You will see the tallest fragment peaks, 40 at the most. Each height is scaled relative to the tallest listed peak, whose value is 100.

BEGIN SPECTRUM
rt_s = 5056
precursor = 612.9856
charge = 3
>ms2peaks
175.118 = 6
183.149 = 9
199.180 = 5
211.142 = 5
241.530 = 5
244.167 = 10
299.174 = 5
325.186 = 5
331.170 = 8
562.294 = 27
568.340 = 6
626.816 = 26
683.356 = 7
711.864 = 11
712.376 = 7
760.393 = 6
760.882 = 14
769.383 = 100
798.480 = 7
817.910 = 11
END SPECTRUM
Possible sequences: {"RELLGRGPEDEIGDPLA": "90%"}
Mods: none
Monoisotopic mass: 1835.9377 Da
Explained intensity: 70%
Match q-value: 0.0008
Protein's organism: Mus musculus
Order not shown by the fragments: R1-D10, L16-A17
Peak labels:
* 183.149 = int(PL-CO)
* 211.142 = int(PL)
* 562.294 = b10 2+
* 626.816 = b11 2+
* 683.356 = b12 2+
* 711.864 = b13 2+
* 769.383 = b14 2+
* 817.910 = b15 2+

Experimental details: The material is from Mus musculus. The protease used was trypsin. Acquisition: HCD on Orbitrap Exploris 480.